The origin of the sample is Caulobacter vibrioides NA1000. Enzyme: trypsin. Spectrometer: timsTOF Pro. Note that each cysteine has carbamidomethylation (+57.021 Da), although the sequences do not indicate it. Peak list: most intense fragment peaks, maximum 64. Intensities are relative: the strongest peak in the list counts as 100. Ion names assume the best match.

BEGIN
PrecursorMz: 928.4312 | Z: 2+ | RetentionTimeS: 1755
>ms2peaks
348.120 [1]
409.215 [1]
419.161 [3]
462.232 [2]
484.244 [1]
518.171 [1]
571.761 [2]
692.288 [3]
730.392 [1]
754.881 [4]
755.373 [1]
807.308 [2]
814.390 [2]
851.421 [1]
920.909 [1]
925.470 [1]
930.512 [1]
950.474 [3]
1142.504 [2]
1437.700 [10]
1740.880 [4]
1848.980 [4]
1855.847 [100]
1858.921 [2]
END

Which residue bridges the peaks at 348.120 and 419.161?
The gap is 71.041, which matches alanine (A), residue mass 71.037.

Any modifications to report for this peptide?
The answer is no.

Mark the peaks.
y4+ at 462.232, y6+ at 692.288, y7+ at 807.308, y10+ at 1142.504, y10++ at 571.761, y13+ at 1437.700, y14++ at 754.881, b3+ at 348.120, b4+ at 419.161, b8+ at 851.421, b9+ at 950.474, prec+ at 1855.847

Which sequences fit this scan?
1) MTDAPVVHVVDDDESAR (confident)

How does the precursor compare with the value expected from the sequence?
The computed m/z is 928.4282; the error is therefore +3.3 ppm.